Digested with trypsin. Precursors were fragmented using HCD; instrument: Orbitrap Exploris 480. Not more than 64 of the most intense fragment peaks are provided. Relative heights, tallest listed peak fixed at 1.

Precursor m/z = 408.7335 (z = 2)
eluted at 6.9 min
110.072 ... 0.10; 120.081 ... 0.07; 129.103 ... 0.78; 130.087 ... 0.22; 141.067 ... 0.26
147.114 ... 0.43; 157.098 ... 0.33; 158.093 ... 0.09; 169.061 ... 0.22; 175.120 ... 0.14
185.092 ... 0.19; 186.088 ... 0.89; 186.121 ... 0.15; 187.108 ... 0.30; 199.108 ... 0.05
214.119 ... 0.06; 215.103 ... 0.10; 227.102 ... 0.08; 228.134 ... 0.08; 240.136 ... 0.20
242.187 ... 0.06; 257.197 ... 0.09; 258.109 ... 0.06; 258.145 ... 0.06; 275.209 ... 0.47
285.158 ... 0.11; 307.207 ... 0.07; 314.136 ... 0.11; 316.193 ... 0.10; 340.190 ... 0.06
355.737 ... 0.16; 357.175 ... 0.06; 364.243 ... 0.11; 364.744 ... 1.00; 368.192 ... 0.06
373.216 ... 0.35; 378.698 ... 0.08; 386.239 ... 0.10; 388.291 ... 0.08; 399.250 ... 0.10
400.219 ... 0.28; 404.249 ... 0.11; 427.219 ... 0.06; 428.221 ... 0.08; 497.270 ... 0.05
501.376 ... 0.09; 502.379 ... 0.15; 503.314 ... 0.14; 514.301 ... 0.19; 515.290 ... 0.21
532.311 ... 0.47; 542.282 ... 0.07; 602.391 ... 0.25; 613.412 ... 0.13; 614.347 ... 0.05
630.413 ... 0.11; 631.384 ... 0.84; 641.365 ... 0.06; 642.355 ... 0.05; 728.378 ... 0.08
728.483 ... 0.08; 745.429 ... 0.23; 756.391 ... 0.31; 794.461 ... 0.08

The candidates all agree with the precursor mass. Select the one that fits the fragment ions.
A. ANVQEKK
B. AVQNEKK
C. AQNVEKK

Option A.

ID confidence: high
Fragment ions: {"147.11": "y1+", "275.21": "y2+", "404.25": "y3+", "532.31": "y4+", "631.38": "y5+", "316.19": "y5++", "745.43": "y6+", "373.22": "y6++", "186.09": "b2+", "285.16": "b3+", "129.10": "y1-H2O+", "130.09": "y1-NH3+", "257.20": "y2-H2O+", "386.24": "y3-H2O+", "514.30": "y4-H2O+", "515.29": "y4-NH3+", "258.15": "y4-NH3++", "614.35": "y5-NH3+", "169.06": "b2-NH3+", "158.09": "a2+", "400.22": "parent-NH3++", "214.12": "internal NV", "228.13": "internal VQ", "258.11": "internal QE"}